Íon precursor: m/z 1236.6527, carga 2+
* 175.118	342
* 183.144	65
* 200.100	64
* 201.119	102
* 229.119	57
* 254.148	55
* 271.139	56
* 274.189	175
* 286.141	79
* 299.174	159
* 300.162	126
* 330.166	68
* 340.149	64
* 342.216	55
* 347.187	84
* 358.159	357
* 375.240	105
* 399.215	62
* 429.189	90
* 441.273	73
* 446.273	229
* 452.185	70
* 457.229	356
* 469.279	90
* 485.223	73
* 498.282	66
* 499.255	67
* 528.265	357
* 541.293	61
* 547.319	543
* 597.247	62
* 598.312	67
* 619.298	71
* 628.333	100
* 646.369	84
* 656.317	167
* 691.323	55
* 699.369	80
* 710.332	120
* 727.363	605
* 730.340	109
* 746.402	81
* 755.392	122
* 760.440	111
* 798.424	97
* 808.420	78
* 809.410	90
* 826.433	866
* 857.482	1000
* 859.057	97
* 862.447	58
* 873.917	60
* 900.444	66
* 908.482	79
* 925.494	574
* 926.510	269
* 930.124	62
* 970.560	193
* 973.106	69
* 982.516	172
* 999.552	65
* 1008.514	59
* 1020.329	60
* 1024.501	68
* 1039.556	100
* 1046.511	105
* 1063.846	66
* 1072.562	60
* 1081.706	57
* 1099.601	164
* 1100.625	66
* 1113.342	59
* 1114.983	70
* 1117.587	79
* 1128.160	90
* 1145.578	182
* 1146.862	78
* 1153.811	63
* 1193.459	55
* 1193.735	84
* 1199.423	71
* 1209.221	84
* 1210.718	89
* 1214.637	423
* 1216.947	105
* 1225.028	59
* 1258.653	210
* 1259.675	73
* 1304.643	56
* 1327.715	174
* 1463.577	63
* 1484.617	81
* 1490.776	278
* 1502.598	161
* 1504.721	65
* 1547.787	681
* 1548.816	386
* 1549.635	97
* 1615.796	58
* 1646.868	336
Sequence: DLEVAQAVVGYIDELPNVTATVR (confidence 99%)
Modifications: none | Chemical formula: C109H178N28O37 | Monoisotopic mass: 2471.2908 Da | Error: +0.0 ppm | Backbone bonds with an ion: 20 of 22 | Protein: ABC-type dipeptide/oligopeptide/nickel transport system, substrate binding protein (dppA, I3R7C1) | Protein's organism: Haloferax mediterranei | Residues whose order the peaks leave open: D1-L2, N17-V18
Explained peaks: 857.482 = y8 | 826.433 = b8 | 1547.787 = y14 | 727.363 = b7 | 925.494 = b9 | 547.319 = y5 | 1214.637 = y11 | 528.265 = b5 | 358.159 = b3 | 457.229 = b4 | 175.118 = y1 | 1646.868 = y15 | 1490.776 = y13 | 446.273 = y4 | 1258.653 = b12 | 970.560 = y9 | 1145.578 = b11 | 274.189 = y2 | 1327.715 = y12 | 982.516 = b10 | 656.317 = b6 | 1099.601 = y10 | 710.332 = b7-NH3 | 760.440 = y7 | 375.240 = y3 | 809.410 = b8-NH3 | 699.369 = a7 | 1117.587 = a11 | 908.482 = b9-NH3 | 808.420 = b8-H2O | 330.166 = a3 | 999.552 = y19-H2O++ | 340.149 = b3-H2O | 200.100 = int(AQ) | 1615.796 = b15 | 229.119 = b2 | 271.139 = int(AQA)

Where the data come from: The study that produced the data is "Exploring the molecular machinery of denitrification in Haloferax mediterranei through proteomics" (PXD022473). Sample source (organism): Haloferax mediterranei ATCC 33500. Digestion protease: trypsin. The experiment used CID for fragmentation.